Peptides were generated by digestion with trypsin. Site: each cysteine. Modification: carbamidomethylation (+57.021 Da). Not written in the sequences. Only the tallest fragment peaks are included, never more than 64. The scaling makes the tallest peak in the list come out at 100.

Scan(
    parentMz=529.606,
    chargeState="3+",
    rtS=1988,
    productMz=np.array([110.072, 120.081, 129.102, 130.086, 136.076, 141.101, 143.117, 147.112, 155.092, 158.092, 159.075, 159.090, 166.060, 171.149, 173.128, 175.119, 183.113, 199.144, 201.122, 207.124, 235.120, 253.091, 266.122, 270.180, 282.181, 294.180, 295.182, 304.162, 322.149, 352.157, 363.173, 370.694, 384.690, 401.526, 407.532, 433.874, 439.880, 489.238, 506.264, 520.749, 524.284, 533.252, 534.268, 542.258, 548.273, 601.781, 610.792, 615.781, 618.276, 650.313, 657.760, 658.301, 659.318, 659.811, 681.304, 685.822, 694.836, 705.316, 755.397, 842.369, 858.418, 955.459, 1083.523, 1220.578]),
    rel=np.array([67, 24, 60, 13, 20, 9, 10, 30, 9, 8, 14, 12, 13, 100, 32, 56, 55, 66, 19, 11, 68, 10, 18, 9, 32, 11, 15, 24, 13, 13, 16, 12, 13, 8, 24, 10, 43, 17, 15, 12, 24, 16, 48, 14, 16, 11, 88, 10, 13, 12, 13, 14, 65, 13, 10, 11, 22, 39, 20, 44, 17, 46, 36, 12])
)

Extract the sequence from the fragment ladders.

For the precursor at m/z 529.606 in charge state 3+, the neutral mass is 1585.796 Da.

Starting from water plus a proton (19.018), the y series reads from the C-terminus:
y1 175.119: +156.101 = R
y2 304.162: +129.043 = E
y4 489.238: +185.076 = a gap that could be A + N, or G + Q
y6 705.316: +216.078 = a gap that could be D + T, or E + S
y7 842.369: +137.053 = H
y8 955.459: +113.090 = L/I
y9 1083.523: +128.064 = Q
y10 1220.578: +137.055 = H
MH+ exceeds the last y ion by 366.23, corresponding to an unresolved gap

In the b series, reading runs from the N-terminus and begins at a proton (1.007):
b2 199.144: +198.137 = a gap consistent with V + V
b3 270.180: +71.036 = A

Between the cleavages of b 270.180 and y 1220.578, by the precursor mass: 97.05 = P

So far the sequence reads <198.137>APHQLH<216.078><185.076>ER, with masses in place of the unread parts. Any L could be I.

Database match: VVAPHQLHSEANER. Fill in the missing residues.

198.137 Da is VV, whose residues add up to 198.137.
216.078 Da is SE, whose residues add up to 216.075.
185.076 Da is AN, whose residues add up to 185.080.
Whole peptide: calculated 1585.796 Da, measured 1585.796.

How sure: almost certain
Fragment matches: 175.12 [y1], 304.16 [y2], 489.24 [y4], 705.32 [y6], 842.37 [y7], 955.46 [y8], 1083.52 [y9], 542.26 [y9^2], 1220.58 [y10], 610.79 [y10^2], 659.32 [y11^2], 439.88 [y11^3], 694.84 [y12^2], 199.14 [b2], 270.18 [b3], 158.09 [y1-17], 533.25 [y9-18^2], 601.78 [y10-18^2], 650.31 [y11-18^2], 171.15 [a2], 207.12 [PH-28 internal], 235.12 [PH internal], 266.12 [HQ internal], 110.07 [immonium H]